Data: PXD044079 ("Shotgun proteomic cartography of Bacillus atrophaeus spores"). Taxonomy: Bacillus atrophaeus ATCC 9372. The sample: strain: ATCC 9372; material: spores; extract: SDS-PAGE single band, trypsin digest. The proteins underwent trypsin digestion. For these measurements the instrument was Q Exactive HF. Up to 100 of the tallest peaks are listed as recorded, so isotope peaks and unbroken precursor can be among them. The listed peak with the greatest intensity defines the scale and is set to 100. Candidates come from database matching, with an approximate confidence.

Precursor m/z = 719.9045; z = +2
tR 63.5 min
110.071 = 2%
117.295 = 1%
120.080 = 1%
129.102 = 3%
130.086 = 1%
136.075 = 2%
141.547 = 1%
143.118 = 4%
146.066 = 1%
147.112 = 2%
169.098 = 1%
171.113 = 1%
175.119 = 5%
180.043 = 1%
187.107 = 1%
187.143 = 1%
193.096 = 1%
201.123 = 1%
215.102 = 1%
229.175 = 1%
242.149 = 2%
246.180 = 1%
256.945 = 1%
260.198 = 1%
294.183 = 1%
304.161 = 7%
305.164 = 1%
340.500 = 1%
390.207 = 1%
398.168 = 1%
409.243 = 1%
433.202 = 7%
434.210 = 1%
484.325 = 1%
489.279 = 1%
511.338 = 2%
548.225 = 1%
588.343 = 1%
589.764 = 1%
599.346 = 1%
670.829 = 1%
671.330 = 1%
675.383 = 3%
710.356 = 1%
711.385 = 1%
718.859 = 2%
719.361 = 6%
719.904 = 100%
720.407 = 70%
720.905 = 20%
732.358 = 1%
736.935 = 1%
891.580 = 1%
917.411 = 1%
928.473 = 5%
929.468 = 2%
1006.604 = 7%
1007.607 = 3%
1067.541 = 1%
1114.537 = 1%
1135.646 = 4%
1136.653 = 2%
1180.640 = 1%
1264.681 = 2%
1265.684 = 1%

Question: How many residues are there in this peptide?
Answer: It contains 12 residues.

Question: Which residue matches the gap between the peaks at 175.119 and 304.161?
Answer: Observed difference: 129.042. Matching residue: glutamate (E). Residue mass: 129.043.

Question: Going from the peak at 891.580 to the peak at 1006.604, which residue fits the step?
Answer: Taking the difference yields 115.024, in agreement with aspartate (D), residue mass 115.027.

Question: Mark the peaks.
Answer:
| m/z | ion |
|---|---|
| 175.119 | y(1) +R |
| 304.161 | y(2) +E |
| 433.202 | y(3) +E |
| 548.225 | y(4) +D |
| 732.358 | y(6) +AI |
| 928.473 | y(8) +PV |
| 242.149 | b(2) +IQ |
| 511.338 | b(4) +LR |
| 891.580 | b(8) |
| 1006.604 | b(9) +D |
| 1135.646 | b(10) +E |
| 1264.681 | b(11) +E |
| 1067.541 | y(9)-NH3 |
| 1180.640 | y(10)-NH3 |
| 711.385 | prec-NH3 2+ |
| 719.904 | prec 2+ |
| 143.118 | int. VA-CO |
| 171.113 | int. VA |
| 305.164 | y(2) isotope |
| 434.210 | y(3) isotope |
| 720.407 | prec 2+ isotope |
| 720.905 | prec 2+ 2nd isotope |
| 1007.607 | b(9) isotope |
| 1136.653 | b(10) isotope |
| 1265.684 | b(11) isotope |

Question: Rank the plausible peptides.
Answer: IQLRPVAIDEER
How sure: 0.99

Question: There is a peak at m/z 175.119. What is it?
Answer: The ion observed at m/z 175.119 is y(1). It represents the last residue (R), charge 1+.

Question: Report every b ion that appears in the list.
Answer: b2, b4, b8, b9, b10 and b11.

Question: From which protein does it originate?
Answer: Dihydrolipoyllysine-residue succinyltransferase component of 2-oxoglutarate dehydrogenase complex (BATR1942_08350, A0ABM5LXY8), residues 362 to 373.